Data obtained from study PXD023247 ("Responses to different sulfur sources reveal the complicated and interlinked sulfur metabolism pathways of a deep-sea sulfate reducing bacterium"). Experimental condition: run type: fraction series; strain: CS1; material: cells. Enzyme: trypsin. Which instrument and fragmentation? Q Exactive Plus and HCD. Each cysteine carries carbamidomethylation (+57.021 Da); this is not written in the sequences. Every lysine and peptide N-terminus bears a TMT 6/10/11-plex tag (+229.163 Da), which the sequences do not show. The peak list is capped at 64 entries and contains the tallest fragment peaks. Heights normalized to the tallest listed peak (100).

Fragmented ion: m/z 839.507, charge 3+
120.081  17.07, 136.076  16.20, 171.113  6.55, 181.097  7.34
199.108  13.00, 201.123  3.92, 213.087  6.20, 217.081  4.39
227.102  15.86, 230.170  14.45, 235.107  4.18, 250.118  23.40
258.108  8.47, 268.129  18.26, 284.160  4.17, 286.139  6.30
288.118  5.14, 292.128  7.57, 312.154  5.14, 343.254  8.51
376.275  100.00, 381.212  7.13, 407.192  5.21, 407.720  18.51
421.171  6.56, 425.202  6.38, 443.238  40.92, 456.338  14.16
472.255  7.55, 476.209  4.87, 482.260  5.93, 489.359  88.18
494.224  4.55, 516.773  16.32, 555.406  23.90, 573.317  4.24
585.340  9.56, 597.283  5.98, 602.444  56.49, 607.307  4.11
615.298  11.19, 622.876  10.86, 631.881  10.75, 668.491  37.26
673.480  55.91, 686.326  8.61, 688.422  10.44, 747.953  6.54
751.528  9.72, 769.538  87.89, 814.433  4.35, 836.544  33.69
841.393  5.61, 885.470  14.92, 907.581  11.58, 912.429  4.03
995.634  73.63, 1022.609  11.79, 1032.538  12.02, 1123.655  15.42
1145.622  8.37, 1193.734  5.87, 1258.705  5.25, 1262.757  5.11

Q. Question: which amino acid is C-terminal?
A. Lysine, written K.

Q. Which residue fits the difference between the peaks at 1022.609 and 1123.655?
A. The two peaks differ by 101.046; this matches threonine (T), residue mass 101.048.

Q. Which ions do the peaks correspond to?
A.
376.275 y1
489.359 y2
769.538 b5
995.634 b7
602.444 y3
673.480 y4
668.491 b4
836.544 y5
555.406 b3
268.129 PTS-H2O internal
136.076 imm Y
227.102 PE internal
1123.655 y8
230.170 intact tag
456.338 b2
199.108 TP internal
1022.609 y7
907.581 y6
615.298 PTSLTD internal
751.528 b5-H2O
343.254 b1
181.097 TP-H2O internal
421.171 DAYA internal
171.113 TP-CO internal
425.202 TPEP internal
286.139 PTS internal
1193.734 b9
288.118 TDA internal
1262.757 b10-H2O
217.081 TD internal
235.107 AY internal
201.123 SL internal

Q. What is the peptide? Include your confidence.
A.
1. IIVLTPEPTSLTDAYALIK: 0.99

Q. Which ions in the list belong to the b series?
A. b1, b2, b3, b4, b5, b7 and b9.